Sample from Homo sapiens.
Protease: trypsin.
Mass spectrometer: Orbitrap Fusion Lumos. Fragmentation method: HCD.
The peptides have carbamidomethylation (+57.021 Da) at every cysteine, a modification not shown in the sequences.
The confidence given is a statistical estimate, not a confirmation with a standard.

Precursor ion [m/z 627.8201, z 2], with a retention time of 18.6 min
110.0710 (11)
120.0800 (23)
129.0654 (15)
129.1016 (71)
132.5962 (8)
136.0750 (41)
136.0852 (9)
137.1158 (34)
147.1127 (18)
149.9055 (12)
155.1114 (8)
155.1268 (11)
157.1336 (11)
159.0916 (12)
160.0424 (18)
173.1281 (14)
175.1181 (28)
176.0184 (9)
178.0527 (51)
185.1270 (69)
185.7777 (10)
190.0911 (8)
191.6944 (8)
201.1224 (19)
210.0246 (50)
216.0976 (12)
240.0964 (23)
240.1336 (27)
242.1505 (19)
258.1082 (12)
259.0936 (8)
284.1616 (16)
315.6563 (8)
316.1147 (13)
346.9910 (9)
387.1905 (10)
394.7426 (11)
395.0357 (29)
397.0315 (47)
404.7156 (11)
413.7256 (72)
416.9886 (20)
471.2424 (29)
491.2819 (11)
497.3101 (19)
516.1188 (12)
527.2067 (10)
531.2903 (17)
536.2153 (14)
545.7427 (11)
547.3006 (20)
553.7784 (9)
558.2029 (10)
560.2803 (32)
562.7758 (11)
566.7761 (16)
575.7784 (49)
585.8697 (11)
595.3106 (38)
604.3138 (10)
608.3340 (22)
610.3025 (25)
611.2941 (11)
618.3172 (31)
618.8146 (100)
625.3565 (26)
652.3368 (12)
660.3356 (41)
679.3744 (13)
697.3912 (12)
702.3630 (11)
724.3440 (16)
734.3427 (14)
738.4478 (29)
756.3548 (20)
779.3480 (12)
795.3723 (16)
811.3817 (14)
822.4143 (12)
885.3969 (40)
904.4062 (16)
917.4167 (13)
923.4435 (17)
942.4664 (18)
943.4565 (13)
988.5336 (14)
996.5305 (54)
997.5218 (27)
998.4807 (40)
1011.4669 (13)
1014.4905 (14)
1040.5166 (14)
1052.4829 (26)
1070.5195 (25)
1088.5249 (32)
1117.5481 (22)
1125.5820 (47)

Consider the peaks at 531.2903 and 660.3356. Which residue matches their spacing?
Delta = 129.0453; match: glutamate (E) (residue mass 129.0426).

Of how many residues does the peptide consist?
10 residues long.

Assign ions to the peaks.
m/z 185.1270: y1
m/z 531.2903: y4
m/z 660.3356: y5
m/z 904.4062: y7
m/z 1088.5249: y9
m/z 595.3106: b5
m/z 724.3440: b6
m/z 795.3723: b7
m/z 942.4664: b8
m/z 1070.5195: b9
m/z 1052.4829: b9-H2O
m/z 618.8146: p-H2O^2
m/z 316.1147: int AED
m/z 120.0800: imm. F

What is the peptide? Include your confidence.
#1 R[+10.0083]LAEDEAFQR[+10.0083] - very high, 99%

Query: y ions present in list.
y1, y4, y5, y7 and y9.

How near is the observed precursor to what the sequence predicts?
Calculation gives m/z 627.8206, hence an error of -0.9 ppm.